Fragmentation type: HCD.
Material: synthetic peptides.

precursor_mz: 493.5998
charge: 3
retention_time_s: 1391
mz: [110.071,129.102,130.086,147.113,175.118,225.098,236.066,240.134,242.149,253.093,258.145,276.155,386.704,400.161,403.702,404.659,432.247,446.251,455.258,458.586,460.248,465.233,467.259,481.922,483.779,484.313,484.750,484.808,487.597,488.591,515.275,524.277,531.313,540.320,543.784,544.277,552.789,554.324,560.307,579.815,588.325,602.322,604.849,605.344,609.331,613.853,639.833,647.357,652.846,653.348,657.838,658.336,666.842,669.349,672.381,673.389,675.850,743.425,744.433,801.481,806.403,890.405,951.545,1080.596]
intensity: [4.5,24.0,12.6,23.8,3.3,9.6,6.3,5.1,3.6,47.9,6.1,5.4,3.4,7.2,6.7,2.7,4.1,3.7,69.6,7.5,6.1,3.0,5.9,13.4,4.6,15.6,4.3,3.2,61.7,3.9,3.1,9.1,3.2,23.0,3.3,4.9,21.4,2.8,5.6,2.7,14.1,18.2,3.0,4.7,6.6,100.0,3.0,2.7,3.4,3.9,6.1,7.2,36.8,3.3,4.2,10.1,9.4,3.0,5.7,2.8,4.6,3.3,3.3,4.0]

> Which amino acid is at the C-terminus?
The residue is lysine (K).

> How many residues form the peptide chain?
A total of 12 residues.

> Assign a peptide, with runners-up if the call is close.
- DHFLRHLQGVEK (high, 99%)

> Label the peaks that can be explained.
147.11 [y1], 276.16 [y2], 432.25 [y4], 560.31 [y5], 673.39 [y6], 483.78 [y8 2+], 540.32 [y9 2+], 613.85 [y10 2+], 455.26 [y11 3+], 253.09 [b2], 400.16 [b3], 669.35 [b5], 806.40 [b6], 403.70 [b6 2+], 460.25 [b7 2+], 524.28 [b8 2+], 552.79 [b9 2+], 602.32 [b10 2+], 666.84 [b11 2+], 129.10 [y1-H2O], 130.09 [y1-NH3], 258.15 [y2-H2O], 531.31 [y9-H2O 2+], 604.85 [y10-H2O 2+], 605.34 [y10-NH3 2+], 515.28 [b8-H2O 2+], 543.78 [b9-H2O 2+], 544.28 [b9-NH3 2+], 657.84 [b11-H2O 2+], 658.34 [b11-NH3 2+], 225.10 [a2], 487.60 [parent-H2O 3+], 242.15 [internal-LQ], 110.07 [imm. H]